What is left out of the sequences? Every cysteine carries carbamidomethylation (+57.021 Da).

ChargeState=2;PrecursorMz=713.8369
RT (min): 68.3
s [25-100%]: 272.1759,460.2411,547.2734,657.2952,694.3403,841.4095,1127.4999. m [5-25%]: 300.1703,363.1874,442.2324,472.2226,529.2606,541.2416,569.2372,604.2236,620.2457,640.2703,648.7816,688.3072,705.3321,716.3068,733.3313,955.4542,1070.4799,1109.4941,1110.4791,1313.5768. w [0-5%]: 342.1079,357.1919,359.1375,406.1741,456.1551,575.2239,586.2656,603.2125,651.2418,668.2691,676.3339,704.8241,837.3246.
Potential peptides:
  LWGDNFFSPSEK - almost certain
Mods: none
Chemical formula: C67H91N15O20
Monoisotopic mass: 1425.6565 Da
Intensity explained: 89%
Cleavages seen: 9 of 11
Measured neutral mass: 1425.659 Da
What each peak is:
- y3 +SEK, 363.1874
- y4 +P, 460.2411
- y5 +S, 547.2734
- y6 +F, 694.3403
- y7 +F, 841.4095
- y8 +N, 955.4542
- y9 +D, 1070.4799
- y10 +G, 1127.4999
- y11 +W, 1313.5768
- y11++, 657.2952
- b2 +LW, 300.1703
- b3 +G, 357.1919
- b4 +D, 472.2226
- b5 +N, 586.2656
- b6 +F, 733.3313
- y4-H2O, 442.2324
- y5-H2O, 529.2606
- y6-H2O, 676.3339
- y10-H2O, 1109.4941
- y10-NH3, 1110.4791
- y11-NH3++, 648.7816
- b5-NH3, 569.2372
- b6-NH3, 716.3068
- a2, 272.1759
- a6, 705.3321
- parent-H2O++, 704.8241
- internal WGD, 359.1375

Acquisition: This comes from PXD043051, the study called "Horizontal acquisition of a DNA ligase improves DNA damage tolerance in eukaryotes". The sample is from Adineta vaga. Digest: trypsin. MS/MS acquired on timsTOF Pro.